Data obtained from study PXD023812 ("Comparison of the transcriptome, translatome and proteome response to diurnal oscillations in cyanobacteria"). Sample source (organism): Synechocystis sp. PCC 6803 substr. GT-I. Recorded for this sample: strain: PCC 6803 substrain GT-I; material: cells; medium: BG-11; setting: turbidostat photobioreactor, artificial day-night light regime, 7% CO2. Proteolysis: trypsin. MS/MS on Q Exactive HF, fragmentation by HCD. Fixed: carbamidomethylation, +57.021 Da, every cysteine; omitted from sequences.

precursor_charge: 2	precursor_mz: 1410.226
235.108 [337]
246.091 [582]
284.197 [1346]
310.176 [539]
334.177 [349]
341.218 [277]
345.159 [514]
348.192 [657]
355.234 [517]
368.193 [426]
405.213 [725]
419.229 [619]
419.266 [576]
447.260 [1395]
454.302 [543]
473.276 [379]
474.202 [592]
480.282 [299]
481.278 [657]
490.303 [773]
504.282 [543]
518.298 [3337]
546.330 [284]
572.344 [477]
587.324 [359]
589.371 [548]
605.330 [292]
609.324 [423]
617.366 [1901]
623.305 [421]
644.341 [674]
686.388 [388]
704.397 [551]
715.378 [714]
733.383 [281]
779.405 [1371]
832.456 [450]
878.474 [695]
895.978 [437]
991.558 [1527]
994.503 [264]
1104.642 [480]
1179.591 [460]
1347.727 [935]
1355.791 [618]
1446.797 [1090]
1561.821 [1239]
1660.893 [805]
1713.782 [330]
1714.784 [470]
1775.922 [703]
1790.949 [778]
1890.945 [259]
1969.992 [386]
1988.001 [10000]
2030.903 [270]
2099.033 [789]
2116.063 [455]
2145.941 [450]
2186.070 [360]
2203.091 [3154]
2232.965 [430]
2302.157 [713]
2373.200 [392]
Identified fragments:
ion	m/z
int(YA)	235.108
b3	284.197
int(YAV)	334.177
int(LYA)	348.192
a4	419.266
b4	447.260
a5	490.303
b5	518.298
a6	589.371
b6	617.366
y6	623.305
b7-H2O	686.388
b7	704.397
y7	779.405
b8	832.456
y8	878.474
y9	991.558
y18++	994.503
y10	1104.642
y12	1347.727
y13	1446.797
y14	1561.821
y15	1660.893
y16	1775.922
y17	1890.945
y18-H2O	1969.992
y18	1988.001
y19-NH3	2099.033
y19	2116.063
y20-NH3	2186.070
y20	2203.091
y21	2302.157
y22	2373.200
Likeliest peptide: AVLYAVSQPDDVDVNEIIVRPTASTF [very strong, 99%]
Modifications: none
Molecular formula: C126H199N31O42
Share of listed intensity explained: 72%
Protein's organism: Synechocystis sp.